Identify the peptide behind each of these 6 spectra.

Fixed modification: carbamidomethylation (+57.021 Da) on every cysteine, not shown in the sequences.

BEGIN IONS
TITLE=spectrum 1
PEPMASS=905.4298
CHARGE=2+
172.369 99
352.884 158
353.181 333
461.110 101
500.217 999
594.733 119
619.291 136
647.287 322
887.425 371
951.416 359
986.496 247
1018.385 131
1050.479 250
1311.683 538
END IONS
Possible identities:
#1 [Gln->pyro-Glu]-QALGM[Oxidation]FLVGTDQM[Oxidation]QAGK: 90%
Bonds covered: 5 of 16
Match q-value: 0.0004
Order not fixed by the main ion series: Q1-G4, G9-K17
Annotated peaks:
b4 353.181
b5 500.217
a6 619.291
b6 647.287
y9-64 887.425
y9 951.416
y10 1050.479

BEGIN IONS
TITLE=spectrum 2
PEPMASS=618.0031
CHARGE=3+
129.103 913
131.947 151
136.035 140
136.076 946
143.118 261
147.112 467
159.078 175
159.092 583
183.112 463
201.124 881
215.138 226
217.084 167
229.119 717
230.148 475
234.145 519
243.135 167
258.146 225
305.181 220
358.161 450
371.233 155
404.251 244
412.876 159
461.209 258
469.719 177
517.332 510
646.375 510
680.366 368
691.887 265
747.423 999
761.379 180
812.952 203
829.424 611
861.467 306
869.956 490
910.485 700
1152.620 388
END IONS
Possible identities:
#1 LDELTKEIYTELGISK: 99%
Bonds covered: 12 of 15
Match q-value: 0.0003
Order not fixed by the main ion series: L4-K6, G13-I14
Annotated peaks:
y1-18 129.103
imm Y 136.076
y1 147.112
a2 201.124
LT internal 215.138
b2 229.119
TK internal 230.148
y2 234.145
EL internal 243.135
KE internal 258.146
b3 358.161
y4 404.251
y5 517.332
y6 646.375
y7 747.423
b7 829.424
y15^2 869.956
y8 910.485
y10 1152.620

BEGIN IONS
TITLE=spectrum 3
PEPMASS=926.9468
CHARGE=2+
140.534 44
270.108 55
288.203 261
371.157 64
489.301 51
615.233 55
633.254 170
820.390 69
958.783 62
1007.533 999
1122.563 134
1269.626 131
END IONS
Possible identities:
#1 VNPDGTFDPNFFVDLR: 90%
Bonds covered: 5 of 15
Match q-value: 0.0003
Order not fixed by the main ion series: V1-N2, P3-T6, P9-D14, L15-R16
Annotated peaks:
PDG internal 270.108
y2 288.203
PDGT internal 371.157
PDGTFD internal 633.254
y14^2 820.390
y8 1007.533
y9 1122.563
y10 1269.626

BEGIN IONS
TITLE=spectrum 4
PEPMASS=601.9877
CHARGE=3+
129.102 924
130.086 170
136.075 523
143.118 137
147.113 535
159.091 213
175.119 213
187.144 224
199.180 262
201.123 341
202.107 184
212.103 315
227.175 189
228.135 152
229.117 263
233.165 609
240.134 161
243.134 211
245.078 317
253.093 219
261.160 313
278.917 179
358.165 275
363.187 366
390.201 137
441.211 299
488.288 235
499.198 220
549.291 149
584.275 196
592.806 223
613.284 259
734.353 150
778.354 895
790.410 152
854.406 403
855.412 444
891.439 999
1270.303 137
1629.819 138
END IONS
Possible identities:
#1 FIINPNTILDNSVSEK: 90%
Bonds covered: 7 of 15
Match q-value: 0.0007
Order not fixed by the main ion series: F1-I2, I3-N4, P5-I8, D10-N11, S12-V13, S14-E15
Annotated peaks:
y1-18 129.102
y1-17 130.086
y1 147.113
a2 233.165
b2 261.160
y3 363.187
b4 488.288
y5 549.291
y7 778.354
y8 891.439

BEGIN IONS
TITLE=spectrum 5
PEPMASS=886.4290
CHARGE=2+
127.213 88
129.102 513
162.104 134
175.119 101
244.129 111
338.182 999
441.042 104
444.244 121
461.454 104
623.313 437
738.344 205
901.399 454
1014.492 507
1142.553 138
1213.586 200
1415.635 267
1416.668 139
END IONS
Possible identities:
#1 LDKSDAQIYDGLDYR: 99%
Bonds covered: 10 of 14
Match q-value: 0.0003
Order not fixed by the main ion series: L1-K3, G11-D13
Annotated peaks:
y1 175.119
DK internal 244.129
y2 338.182
b4 444.244
y5 623.313
y6 738.344
y7 901.399
y8 1014.492
y9 1142.553
y10 1213.586
y12 1415.635
b13-18 1416.668

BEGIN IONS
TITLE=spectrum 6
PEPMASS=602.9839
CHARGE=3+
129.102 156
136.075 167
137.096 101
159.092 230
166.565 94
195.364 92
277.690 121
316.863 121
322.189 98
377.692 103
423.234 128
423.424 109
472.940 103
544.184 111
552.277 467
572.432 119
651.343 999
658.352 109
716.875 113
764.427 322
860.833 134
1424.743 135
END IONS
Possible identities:
#1 TQEQKLEWIVETFR: 90%
Bonds covered: 5 of 13
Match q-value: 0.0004
Order not fixed by the main ion series: T1-W8, F13-R14
Annotated peaks:
imm W 159.092
y2 322.189
y3 423.234
y4 552.277
y5 651.343
y6 764.427

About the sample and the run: Sampled organism(s): Flavobacterium johnsoniae. Peptides were produced with trypsin as the protease. Instrument = Q Exactive Plus. Fragment peaks have been charge-reduced to 1+ wherever their charge could be determined.